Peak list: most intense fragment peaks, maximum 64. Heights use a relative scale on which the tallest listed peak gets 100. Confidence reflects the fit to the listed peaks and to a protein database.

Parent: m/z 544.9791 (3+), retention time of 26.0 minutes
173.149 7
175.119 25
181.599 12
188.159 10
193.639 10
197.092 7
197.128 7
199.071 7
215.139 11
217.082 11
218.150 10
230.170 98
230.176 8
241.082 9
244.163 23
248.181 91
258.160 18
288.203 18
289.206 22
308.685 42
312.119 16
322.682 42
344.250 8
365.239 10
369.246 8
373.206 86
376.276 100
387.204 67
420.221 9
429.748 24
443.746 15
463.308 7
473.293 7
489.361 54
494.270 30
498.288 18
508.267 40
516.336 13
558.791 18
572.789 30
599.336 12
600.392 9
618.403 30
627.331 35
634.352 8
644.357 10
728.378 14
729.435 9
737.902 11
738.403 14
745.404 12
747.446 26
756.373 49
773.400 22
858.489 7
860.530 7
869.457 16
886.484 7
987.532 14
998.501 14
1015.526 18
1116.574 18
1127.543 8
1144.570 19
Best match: [TMT6plex]-REEELEELK[TMT6plex], probability 99%
PTMs: a TMT 6/10/11-plex tag on the N-terminus and a TMT 6/10/11-plex tag on K9
Molecular formula: C65[13C]8H123N15[15N]2O24
Calculated monoisotopic mass: 1631.9136 Da
Error: +1.1 ppm
Matched intensity: 57%
Cleavages seen: 8 of 8
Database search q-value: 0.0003
Observed mass: 1631.915 Da
Stretches of unproven order: none
Matched peaks: 376.276 -> y(1) +K[TMT6plex], 489.361 -> y(2) +L, 618.403 -> y(3) +E, 747.446 -> y(4) +E, 860.530 -> y(5) +L, 193.639 -> b(1)++ +[TMT6plex]-R, 258.160 -> b(2)++ +E, 644.357 -> b(3) +E, 322.682 -> b(3)++, 773.400 -> b(4) +E, 387.204 -> b(4)++, 886.484 -> b(5) +L, 443.746 -> b(5)++, 1015.526 -> b(6) +E, 508.267 -> b(6)++, 1144.570 -> b(7) +E, 572.789 -> b(7)++, 600.392 -> y(3)-H2O, 729.435 -> y(4)-H2O, 498.288 -> b(2)-NH3, 627.331 -> b(3)-NH3, 756.373 -> b(4)-NH3, 869.457 -> b(5)-NH3, 998.501 -> b(6)-NH3, 1127.543 -> b(7)-NH3, 745.404 -> a(4), 858.489 -> a(5), 987.532 -> a(6), 1116.574 -> a(7), 230.170 -> whole tag

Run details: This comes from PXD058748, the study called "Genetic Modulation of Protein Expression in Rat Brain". The origin of the sample is Rattus norvegicus. Recorded for this sample: material: whole brain. The sample was digested using trypsin. The instrument was Orbitrap Fusion, and the fragmentation method was HCD.